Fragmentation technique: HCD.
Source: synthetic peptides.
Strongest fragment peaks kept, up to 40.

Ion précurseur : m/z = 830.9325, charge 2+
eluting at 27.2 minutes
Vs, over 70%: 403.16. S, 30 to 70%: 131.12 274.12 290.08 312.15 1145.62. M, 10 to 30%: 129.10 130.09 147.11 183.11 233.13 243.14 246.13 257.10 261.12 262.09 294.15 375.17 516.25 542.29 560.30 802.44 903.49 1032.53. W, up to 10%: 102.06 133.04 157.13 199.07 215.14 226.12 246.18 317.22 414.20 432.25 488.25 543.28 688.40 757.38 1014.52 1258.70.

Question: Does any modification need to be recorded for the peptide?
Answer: Yes. Mods: carbamidomethylation on C2.

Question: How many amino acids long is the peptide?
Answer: Length: 14 residues.

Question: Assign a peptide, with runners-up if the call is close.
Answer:
* LC(cam)EILETNKQDAVK | 0.99

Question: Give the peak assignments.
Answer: 403.16 b3+; 274.12 b2+; 290.08 C(cam)E internal; 1145.62 y10+; 129.10 y1-H2O+; 1032.53 y9+; 147.11 y1+; 903.49 y8+; 246.13 a2+; 516.25 b4+; 130.09 y1-NH3+; 560.30 y5+; 243.14 EI internal; 262.09 C(cam)E-CO internal; 542.29 y5-H2O+; 375.17 a3+; 802.44 y7+; 246.18 y2+; 1258.70 y11+; 688.40 y6+; 133.04 immonium C(cam); 488.25 a4+; 543.28 y5-NH3+; 432.25 y4+; 102.06 immonium E; 1014.52 y9-H2O+; 317.22 y3+; 215.14 EI-CO internal; 414.20 QDAV internal

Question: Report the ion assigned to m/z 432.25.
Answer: At m/z 432.25 the ion is y4+, which denotes the last 4 residues (DAVK), charge 1+.

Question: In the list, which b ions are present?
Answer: b2, b3 and b4.